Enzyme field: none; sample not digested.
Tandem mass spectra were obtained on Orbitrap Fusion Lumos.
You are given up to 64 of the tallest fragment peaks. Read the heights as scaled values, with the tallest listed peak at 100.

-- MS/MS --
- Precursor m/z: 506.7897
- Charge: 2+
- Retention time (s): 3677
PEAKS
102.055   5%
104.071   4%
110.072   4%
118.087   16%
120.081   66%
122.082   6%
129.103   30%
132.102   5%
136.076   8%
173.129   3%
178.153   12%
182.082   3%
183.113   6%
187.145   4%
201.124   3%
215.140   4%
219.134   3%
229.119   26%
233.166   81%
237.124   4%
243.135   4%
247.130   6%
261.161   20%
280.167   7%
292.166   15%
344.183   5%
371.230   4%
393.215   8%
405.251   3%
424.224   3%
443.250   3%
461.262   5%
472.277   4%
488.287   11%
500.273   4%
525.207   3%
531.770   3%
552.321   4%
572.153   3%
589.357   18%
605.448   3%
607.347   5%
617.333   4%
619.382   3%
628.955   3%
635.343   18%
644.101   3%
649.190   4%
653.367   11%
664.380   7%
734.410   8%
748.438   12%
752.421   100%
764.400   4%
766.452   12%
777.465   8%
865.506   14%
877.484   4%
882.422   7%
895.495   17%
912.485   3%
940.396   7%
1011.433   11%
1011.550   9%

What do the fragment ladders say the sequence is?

The precursor ion (m/z 506.7897, charge 2+) has a neutral mass of 1011.565 Da.

y ions: C-terminus first, starting mass water plus a proton (19.018):
y1 118.087: +99.069 = V
y2 247.130: +129.043 = E
y4 461.262: +214.132 = possibly L/I + T (order not shown)
y5 589.357: +128.095 = K
y6 752.421: +163.064 = Y
y7 865.506: +113.085 = L/I
What remains between the final y ion and the whole peptide (MH+)? 147.07 = F

In the b series, reading runs from the N-terminus and begins at a proton (1.007):
b2 261.161: +260.154 = possibly F + L/I (order not shown)
b3 424.224: +163.063 = Y
b4 552.321: +128.097 = K
b5 653.367: +101.046 = T
b6 766.452: +113.085 = L/I
b7 895.495: +129.043 = E
Subtract the last b ion from the whole peptide (MH+, less water): 99.07 = V

Match: FLYKTIEV, calculated mass 1011.564 Da. Caveat: nothing in these steps tells L from I.

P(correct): 99%
Peak labels:
752.42: y6
233.17: a2
120.08: F immonium
229.12: y2-H2O
261.16: b2
589.36: y5
895.50: b7
118.09: y1
292.17: int(YK)
865.51: y7
766.45: b6
748.44: b6-H2O
653.37: b5
734.41: y6-H2O
136.08: Y immonium
393.22: int(YKT)
247.13: y2
102.06: E immonium
461.26: y4
344.18: int(TIE)
877.48: b7-H2O
472.28: int(KTIE)
243.14: int(IE)
215.14: int(TI)
187.15: int(TI-CO)
552.32: b4
424.22: b3
443.25: y4-H2O
405.25: int(LYK)